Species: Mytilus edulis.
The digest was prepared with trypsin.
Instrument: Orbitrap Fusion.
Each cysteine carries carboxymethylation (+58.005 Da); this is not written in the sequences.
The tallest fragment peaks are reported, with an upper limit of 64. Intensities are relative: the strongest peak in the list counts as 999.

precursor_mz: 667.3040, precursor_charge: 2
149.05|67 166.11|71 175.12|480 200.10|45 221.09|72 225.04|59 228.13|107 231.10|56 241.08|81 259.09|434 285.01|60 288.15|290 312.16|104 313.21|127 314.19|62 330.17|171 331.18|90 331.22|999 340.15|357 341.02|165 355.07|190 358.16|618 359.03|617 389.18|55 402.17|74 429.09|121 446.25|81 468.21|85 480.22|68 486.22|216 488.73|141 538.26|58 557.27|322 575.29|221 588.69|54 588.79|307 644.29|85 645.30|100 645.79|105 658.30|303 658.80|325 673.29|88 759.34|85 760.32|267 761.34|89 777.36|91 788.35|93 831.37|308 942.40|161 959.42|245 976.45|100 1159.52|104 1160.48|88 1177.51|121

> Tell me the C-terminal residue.
R, that is, arginine.

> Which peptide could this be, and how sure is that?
{"[Formyl]-ETVQASDEDRR": "probable"}

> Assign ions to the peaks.
175.12 [y1] | 200.10 [internal QA] | 228.13 [internal VQ] | 231.10 [a2] | 241.08 [b2-H2O] | 259.09 [b2] | 313.21 [y2-H2O] | 314.19 [y2-NH3] | 330.17 [a3] | 331.22 [y2] | 340.15 [b3-H2O] | 358.16 [b3] | 389.18 [y6++] | 402.17 [internal QASD] | 446.25 [y3] | 468.21 [b4-H2O] | 480.22 [y8-NH3++] | 486.22 [b4] | 488.73 [y8++] | 538.26 [y9++] | 575.29 [y4] | 588.79 [y10++] | 644.29 [b6] | 658.30 [prec-H2O++] | 658.80 [prec-NH3++] | 673.29 [y5-NH3] | 759.34 [y6-H2O] | 760.32 [y6-NH3] | 777.36 [y6] | 831.37 [y7-NH3] | 959.42 [y8-NH3] | 976.45 [y8]

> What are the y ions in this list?
y1, y2, y3, y4, y6, y8, y9 and y10.

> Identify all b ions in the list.
b2, b3, b4 and b6.

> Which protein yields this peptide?
Paramyosin (MEDL_24660, A0A8S3RM96), residues 776 to 786.

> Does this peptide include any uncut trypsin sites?
1 found, after R10.